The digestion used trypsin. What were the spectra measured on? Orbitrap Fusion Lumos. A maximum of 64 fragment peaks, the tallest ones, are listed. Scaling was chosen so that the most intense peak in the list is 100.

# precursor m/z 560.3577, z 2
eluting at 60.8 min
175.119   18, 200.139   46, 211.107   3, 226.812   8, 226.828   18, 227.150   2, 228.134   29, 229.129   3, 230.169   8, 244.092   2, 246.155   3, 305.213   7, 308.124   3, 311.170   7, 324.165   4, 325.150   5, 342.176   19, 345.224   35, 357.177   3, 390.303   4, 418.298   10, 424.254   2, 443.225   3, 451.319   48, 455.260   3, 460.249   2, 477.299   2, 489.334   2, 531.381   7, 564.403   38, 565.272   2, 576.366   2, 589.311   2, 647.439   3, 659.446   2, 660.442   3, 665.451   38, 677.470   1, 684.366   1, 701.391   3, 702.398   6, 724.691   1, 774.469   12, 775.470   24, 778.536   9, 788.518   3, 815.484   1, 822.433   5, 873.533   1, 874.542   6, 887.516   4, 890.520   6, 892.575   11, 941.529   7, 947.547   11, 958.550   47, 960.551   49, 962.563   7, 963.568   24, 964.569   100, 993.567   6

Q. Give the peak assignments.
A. 200.139 = a2 | 211.107 = b2-NH3 | 228.134 = b2 | 305.213 = cleaved tag | 324.165 = b3-H2O | 325.150 = b3-NH3 | 342.176 = b3 | 451.319 = y1 | 455.260 = b4 | 564.403 = y2 | 647.439 = y3-H2O | 665.451 = y3 | 778.536 = y4 | 892.575 = y5

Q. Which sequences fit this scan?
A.
  NINLTLK(+304.21) - 0.99

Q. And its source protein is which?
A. Succinate dehydrogenase subunit B (sdhB, Q6MRP9), residues 5 to 11.

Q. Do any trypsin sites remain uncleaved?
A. None.